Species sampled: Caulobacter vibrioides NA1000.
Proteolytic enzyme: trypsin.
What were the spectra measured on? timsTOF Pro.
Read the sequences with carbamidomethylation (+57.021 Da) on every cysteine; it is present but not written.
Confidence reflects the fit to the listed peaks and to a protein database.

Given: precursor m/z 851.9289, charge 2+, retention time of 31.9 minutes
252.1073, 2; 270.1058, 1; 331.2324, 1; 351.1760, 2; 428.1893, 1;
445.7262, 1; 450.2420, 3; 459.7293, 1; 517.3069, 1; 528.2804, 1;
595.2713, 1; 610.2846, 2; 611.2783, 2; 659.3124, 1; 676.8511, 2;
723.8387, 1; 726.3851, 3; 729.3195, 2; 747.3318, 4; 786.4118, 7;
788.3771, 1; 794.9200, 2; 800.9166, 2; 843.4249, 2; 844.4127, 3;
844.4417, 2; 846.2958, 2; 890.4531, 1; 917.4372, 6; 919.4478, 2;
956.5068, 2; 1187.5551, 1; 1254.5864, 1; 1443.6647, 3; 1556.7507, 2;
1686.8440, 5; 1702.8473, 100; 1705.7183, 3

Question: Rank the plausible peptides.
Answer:
#1 NHVVCHGIPGDWALK | 99%

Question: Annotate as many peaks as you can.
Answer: 252.1073 (b2), 270.1058 (int(PGD)), 331.2324 (y3), 351.1760 (b3), 450.2420 (b4), 517.3069 (y4), 610.2846 (b5), 676.8511 (y12 2+), 726.3851 (y13 2+), 729.3195 (b6-H2O), 747.3318 (b6), 786.4118 (y7), 794.9200 (y14 2+), 843.4249 (parent-NH3 2+), 917.4372 (b8), 956.5068 (y9), 1443.6647 (b13), 1556.7507 (b14), 1702.8473 (parent)

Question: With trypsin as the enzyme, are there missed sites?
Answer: None.

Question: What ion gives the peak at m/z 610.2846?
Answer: Peak at m/z 610.2846, assigned b5: the first 5 residues (NHVVC), charge 1+.

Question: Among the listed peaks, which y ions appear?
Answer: y3, y4, y7, y9, y12, y13 and y14.